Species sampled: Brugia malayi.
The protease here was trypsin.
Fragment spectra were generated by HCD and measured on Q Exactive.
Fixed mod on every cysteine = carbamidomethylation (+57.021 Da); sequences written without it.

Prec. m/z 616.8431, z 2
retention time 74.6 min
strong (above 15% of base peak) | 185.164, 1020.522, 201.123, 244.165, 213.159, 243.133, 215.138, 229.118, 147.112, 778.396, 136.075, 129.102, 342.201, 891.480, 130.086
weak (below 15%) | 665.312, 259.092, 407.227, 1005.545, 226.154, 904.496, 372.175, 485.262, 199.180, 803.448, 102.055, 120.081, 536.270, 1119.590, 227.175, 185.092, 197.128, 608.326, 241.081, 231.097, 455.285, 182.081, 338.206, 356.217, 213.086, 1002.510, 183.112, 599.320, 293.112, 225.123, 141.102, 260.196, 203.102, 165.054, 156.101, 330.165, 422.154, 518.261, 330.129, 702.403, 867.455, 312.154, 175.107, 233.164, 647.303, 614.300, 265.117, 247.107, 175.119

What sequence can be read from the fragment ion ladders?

The precursor has m/z 616.8431 and charge 2+, which gives a neutral mass of 1231.672 Da.

y series, read from the C-terminus, starting from water plus a proton (19.018):
y1 147.112: +128.094 = K
y2 244.165: +97.053 = P
y3 407.227: +163.062 = Y
y4 536.270: +129.043 = E
y5 665.312: +129.042 = E
y6 778.396: +113.084 = L/I
y7 891.480: +113.084 = L/I
y8 1020.522: +129.042 = E
y9 1119.590: +99.068 = V
Delta mass, final y ion to intact peptide (MH+): 113.09 = L/I

b ladder from the N-terminus, baseline proton = 1.007:
b2 213.159: +212.152 = tentatively L/I + V, order unknown
b3 342.201: +129.042 = E
b4 455.285: +113.084 = L/I

This spectrum was matched to IVELLEEYPK, which has a computed mass of 1231.670 Da. These steps cannot tell L from I.

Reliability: almost certain
Peak annotations:
102.055 immonium E
129.102 y1-H2O
130.086 y1-NH3
136.075 immonium Y
147.112 y1
185.164 a2
199.180 int. LL-CO
213.159 b2
215.138 int. EL-CO
225.123 int. EL-H2O
226.154 y2-H2O
227.175 int. LL
231.097 int. EE-CO
241.081 int. EE-H2O
243.133 int. EL
244.165 y2
259.092 int. EE
265.117 int. EY-CO
293.112 int. EY
338.206 int. ELL-H2O
342.201 b3
356.217 int. ELL
372.175 int. LEE
407.227 y3
422.154 int. EEY
455.285 b4
485.262 int. ELLE
518.261 y4-H2O
536.270 y4
608.326 precursor-NH3(2+)
647.303 y5-H2O
665.312 y5
778.396 y6
891.480 y7
1002.510 y8-H2O
1020.522 y8
1119.590 y9
Another precursor seems to contribute: DLTTTEEALIK/2 at m/z 617.33, with b2 229.118, y2 260.196, b3 330.165, y6 702.403, y7 803.448, y8 904.496, y9 1005.545